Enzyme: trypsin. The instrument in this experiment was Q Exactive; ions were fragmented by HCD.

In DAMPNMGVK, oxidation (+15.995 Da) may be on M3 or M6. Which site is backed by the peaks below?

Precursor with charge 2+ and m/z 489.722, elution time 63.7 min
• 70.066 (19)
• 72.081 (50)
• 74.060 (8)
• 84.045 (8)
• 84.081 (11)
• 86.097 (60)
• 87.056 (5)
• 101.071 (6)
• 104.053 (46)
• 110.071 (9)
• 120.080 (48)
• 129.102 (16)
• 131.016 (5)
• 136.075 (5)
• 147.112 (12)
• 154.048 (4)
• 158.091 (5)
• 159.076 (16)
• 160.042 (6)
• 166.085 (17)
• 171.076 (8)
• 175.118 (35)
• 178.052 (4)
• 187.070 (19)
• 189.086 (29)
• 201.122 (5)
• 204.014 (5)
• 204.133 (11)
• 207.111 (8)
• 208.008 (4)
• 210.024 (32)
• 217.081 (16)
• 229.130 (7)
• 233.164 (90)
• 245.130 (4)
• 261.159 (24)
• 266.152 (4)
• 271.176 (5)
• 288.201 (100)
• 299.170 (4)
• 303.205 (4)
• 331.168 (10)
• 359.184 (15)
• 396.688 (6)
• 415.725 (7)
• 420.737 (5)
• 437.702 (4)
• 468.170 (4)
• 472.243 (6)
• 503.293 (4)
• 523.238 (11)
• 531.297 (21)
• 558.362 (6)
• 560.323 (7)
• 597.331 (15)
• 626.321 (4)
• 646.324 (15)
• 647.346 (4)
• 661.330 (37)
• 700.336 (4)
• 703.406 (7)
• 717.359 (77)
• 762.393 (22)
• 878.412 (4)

So it is M6: DAMPNM[+15.9949]GVK. The assignment to M6 agrees with y6 2+ at 331.168 and y6 at 661.330, while the assignment to M3 does not.

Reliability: 98%
Annotated peaks: y1 (147.112) | y6 (661.330) | y6 2+ (331.168) | y7 2+ (396.688) | b2 (187.070) | y1-H2O (129.102) | y6-CH4SO (597.331) | y6-CH4SO 2+ (299.170) | a2 (159.076) | P immonium (70.066) | V immonium (72.081) | K-NH3 immonium (84.081) | N immonium (87.056) | M immonium (104.053)